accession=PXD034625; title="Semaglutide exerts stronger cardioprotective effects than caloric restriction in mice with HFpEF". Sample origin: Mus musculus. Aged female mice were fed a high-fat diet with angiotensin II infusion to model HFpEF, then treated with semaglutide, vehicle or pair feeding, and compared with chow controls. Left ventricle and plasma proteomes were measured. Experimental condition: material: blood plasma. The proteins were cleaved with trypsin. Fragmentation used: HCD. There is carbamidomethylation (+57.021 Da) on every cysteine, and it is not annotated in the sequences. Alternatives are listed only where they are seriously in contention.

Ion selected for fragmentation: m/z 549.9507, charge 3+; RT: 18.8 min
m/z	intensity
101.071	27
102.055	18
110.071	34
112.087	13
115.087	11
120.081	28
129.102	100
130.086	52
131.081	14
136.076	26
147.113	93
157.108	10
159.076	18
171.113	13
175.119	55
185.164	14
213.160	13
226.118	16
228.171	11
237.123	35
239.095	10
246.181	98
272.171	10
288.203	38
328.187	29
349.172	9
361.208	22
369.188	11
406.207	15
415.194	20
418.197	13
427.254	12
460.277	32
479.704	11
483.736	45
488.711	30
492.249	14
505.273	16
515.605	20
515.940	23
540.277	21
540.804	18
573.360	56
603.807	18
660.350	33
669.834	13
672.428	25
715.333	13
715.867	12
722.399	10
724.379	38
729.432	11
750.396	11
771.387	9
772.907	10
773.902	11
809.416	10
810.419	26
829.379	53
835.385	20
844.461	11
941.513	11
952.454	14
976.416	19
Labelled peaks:
  102.055 immonium E
  112.087 immonium R-NH3
  129.102 y1-H2O
  130.086 y1-NH3
  131.081 a2
  147.113 y1
  159.076 b2
  228.171 y2-H2O
  246.181 y2
  328.187 internal IVD
  361.208 y3
  415.194 b8++
  427.254 internal VIVD
  460.277 y4
  479.704 b9-H2O++
  488.711 b9++
  573.360 y5
  672.428 y6
  715.333 b7
  773.902 y14++
  829.379 b8
  976.416 b9
Candidates:
1) TGERPSSNM(+15.99)VIVDVK (prob. 99%)
Modifications: oxidation on M9; Formula: C68H118N20O25S; Precursor mass error: +0.3 ppm; Explained intensity: 48%; Backbone bonds with an ion: 10 of 14; Protein: Pregnancy zone protein (Pzp, Q61838); Measured neutral mass: 1646.830 Da; Peptide ends: one end was not made by the enzyme